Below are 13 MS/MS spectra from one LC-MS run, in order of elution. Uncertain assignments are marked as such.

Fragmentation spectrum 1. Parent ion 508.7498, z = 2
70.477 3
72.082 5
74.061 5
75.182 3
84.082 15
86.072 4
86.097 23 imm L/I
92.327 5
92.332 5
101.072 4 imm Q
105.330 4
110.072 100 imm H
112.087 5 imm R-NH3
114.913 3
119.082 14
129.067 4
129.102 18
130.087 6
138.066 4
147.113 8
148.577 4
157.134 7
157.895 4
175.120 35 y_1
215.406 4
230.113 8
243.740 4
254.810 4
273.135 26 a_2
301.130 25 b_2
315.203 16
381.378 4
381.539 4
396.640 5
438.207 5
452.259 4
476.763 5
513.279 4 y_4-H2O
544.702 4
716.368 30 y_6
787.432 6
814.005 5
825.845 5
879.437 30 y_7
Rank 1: HYGQQIDR, 0.35

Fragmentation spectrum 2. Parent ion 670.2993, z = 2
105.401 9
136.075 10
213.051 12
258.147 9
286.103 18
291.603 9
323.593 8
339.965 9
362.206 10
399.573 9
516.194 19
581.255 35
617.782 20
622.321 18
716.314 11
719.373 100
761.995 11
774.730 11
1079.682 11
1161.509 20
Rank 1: no reliable match

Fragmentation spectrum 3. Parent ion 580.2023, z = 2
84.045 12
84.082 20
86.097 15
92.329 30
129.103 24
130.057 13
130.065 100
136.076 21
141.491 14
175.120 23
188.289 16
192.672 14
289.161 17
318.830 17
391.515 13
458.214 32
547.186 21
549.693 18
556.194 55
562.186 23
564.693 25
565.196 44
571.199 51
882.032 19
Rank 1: no peptide assigned

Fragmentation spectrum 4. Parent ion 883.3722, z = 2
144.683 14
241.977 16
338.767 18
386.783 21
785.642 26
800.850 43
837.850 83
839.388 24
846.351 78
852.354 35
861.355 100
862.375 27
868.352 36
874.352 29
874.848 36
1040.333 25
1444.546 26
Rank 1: unidentified

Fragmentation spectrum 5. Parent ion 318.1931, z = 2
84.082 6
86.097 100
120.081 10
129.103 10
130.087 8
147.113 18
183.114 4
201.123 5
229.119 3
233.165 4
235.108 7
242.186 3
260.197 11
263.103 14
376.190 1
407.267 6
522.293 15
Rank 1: none found

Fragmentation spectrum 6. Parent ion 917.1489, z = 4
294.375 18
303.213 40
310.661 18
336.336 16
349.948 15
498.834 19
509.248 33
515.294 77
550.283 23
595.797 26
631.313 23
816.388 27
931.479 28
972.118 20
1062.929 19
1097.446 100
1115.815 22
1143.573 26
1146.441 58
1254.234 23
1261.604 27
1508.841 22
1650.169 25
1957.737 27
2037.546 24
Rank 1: unknown

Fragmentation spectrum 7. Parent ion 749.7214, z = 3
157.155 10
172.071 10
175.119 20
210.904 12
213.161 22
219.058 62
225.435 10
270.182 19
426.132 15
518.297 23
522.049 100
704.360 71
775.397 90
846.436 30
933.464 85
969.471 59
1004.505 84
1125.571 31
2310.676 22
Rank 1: no reliable match

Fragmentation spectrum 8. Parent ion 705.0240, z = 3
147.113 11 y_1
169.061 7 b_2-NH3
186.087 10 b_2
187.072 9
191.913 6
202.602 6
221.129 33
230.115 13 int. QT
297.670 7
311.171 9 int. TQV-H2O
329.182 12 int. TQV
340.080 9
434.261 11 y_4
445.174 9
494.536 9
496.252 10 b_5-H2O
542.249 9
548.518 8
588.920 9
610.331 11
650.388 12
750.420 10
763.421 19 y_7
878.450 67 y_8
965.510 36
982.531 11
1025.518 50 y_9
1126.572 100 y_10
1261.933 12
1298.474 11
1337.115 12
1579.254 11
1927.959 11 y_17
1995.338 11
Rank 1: GQTQVLC[+57.0215]TVTFDSLESSIK, 0.90

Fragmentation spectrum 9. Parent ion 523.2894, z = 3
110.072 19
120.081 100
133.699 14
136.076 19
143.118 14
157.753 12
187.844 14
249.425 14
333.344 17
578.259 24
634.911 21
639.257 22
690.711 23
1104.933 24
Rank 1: unknown

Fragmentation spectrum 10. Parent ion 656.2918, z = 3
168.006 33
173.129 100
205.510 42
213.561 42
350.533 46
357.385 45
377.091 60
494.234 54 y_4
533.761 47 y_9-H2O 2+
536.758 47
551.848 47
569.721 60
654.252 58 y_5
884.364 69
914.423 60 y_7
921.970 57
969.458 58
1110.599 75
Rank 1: FSDQEFEVAFLC[+57.0215]SMEK, 0.60

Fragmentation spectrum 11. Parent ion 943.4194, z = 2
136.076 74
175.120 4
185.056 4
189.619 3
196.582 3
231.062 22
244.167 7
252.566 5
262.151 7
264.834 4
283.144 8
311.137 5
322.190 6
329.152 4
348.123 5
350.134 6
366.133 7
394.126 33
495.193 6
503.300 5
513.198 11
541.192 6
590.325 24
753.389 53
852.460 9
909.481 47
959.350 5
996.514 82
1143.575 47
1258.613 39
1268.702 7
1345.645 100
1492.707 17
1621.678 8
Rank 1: not identified

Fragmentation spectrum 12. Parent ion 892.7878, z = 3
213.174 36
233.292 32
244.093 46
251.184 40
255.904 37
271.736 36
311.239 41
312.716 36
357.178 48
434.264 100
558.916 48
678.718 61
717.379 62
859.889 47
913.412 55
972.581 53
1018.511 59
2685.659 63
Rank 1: none found

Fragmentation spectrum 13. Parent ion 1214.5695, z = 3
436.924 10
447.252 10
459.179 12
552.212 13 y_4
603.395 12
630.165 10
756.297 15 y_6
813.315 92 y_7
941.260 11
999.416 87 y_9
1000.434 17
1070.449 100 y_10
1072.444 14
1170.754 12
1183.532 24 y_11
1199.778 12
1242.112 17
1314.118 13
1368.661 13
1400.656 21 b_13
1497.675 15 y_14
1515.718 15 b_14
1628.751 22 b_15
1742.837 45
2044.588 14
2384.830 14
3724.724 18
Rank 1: GVTEHYGISIDDIDLISANMENALASVGGFC[+57.0215]C[+57.0215]GR, 0.90

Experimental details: Taxon: Mus musculus. The sample: strain: F9; tumor type: teratocarcinoma; extract: membrane-enriched fraction. Peptides were generated by digestion with trypsin. Fragmentation by HCD; spectra measured on Q Exactive.